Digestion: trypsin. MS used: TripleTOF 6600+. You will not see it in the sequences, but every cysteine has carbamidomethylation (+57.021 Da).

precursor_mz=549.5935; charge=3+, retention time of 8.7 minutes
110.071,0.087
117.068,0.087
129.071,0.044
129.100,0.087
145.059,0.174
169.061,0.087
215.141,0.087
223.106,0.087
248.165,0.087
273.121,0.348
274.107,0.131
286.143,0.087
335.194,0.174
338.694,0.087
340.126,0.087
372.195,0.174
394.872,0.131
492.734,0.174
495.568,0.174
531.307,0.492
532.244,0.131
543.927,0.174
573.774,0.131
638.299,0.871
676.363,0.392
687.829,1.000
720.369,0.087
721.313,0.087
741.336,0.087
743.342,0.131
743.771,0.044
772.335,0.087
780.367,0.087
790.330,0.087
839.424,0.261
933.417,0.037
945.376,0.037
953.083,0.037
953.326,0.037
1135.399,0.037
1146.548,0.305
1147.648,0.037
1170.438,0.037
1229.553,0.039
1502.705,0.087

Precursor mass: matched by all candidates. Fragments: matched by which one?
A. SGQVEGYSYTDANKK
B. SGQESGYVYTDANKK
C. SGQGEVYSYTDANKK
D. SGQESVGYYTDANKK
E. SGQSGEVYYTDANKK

Selected: A, SGQVEGYSYTDANKK.

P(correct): 99%
Assigned peaks:
mz,ion
687.829,y12(2+)
638.299,y11(2+)
676.363,y6
273.121,b3
1146.548,y10
839.424,y7
145.059,b2
372.195,b4
543.927,parent-NH3(3+)
573.774,y10(2+)
743.342,y13-NH3(2+)
117.068,a2
721.313,b7
780.367,y14(2+)
790.330,b8-H2O
1502.705,y13
1170.438,b11-NH3